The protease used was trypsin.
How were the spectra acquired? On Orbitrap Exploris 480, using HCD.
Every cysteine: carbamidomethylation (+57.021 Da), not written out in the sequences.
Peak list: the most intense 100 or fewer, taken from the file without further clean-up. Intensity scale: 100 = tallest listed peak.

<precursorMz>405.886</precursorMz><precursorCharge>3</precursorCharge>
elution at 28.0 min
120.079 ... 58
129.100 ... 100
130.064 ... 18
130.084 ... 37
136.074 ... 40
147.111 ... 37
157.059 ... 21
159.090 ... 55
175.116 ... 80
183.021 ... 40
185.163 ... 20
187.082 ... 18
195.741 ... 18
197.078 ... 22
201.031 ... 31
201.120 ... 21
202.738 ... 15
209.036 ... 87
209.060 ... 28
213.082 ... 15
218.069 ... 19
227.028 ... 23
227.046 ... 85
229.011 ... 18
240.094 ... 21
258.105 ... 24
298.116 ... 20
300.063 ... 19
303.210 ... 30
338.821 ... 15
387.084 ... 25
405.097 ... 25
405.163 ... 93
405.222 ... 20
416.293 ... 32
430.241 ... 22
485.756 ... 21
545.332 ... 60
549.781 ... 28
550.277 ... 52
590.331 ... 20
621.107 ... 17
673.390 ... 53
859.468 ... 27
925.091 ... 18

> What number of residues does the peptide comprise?
9 amino acid residues.

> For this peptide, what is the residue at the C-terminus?
R, that is, arginine.

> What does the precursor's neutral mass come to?
The calculation (m/z − 1.00728) × 3 returns 1214.636 Da.

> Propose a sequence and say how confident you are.
VQEWQELKR
Certainty: 99%
Runners-up: n/a

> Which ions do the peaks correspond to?
175.12 y1, 303.21 y2, 416.29 y3, 545.33 y4, 673.39 y5, 859.47 y6, 430.24 y6++, 485.76 y7-H2O++, 549.78 y8-H2O++, 550.28 y8-NH3++, 159.09 imm(W)

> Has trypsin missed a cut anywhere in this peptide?
The number of missed sites is 1: after K8.

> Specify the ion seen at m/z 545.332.
That's y4 at m/z 545.332, in other words the last 4 residues (ELKR), charge 1+.